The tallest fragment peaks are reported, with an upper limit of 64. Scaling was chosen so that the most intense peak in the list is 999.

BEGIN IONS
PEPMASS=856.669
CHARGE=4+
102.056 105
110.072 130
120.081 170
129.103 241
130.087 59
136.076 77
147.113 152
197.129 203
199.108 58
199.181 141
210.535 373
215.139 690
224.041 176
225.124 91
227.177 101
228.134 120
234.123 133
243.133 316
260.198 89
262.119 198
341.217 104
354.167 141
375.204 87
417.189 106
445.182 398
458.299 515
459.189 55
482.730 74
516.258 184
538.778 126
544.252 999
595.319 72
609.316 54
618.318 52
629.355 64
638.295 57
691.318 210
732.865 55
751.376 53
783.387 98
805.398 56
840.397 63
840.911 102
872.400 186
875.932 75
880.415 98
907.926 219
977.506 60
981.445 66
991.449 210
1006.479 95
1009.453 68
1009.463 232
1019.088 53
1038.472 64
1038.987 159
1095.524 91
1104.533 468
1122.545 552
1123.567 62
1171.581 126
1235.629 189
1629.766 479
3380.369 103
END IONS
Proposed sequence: EIEADKHDAIILNFANPDM(+15.99)VGHSGM(+15.99)VEPTIK
Assignment confidence: highly likely
Mods: oxidation on M19 and oxidation on M25
Elemental formula: C148H235N39O50S2
Backbone bonds with an ion: 13 of 30
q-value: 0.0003
Order taken from the database: E1-I2, E3-A9, N13-F14, P17-V20, G21-H22, S23-E27, P28-T29
Annotated peaks: 102.056 is a1 | 110.072 is imm H | 120.081 is imm F | 129.103 is y1-H2O | 130.087 is y1-NH3 | 147.113 is y1 | 199.108 is PT internal | 199.181 is II-CO internal | 215.139 is a2 | 225.124 is b2-H2O | 227.177 is II internal | 228.134 is LN internal | 234.123 is NF-CO internal | 243.133 is b2 | 260.198 is y2 | 262.119 is NF internal | 341.217 is ILN internal | 354.167 is b3-H2O | 375.204 is LNF internal | 458.299 is y4 | 459.189 is PDM(+15.99)V internal | 609.316 is b11-H2O++ | 618.318 is b11++ | 872.400 is y16++ | 875.932 is y17-CH4SO++ | 907.926 is y17++ | 977.506 is y9 | 991.449 is b9-H2O | 1006.479 is y19-CH4SO++ | 1009.463 is b9 | 1038.472 is y19++ | 1104.533 is b10-H2O | 1122.545 is b10 | 1171.581 is y11 | 1235.629 is b11 | 1629.766 is y15

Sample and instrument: The sample originates from Bacillus subtilis subsp. subtilis str. 168. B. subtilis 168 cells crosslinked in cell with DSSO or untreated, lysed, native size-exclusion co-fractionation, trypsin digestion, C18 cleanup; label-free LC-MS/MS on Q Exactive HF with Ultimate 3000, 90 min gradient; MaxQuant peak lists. Experimental condition: strain: 168. The proteins were cleaved with trypsin.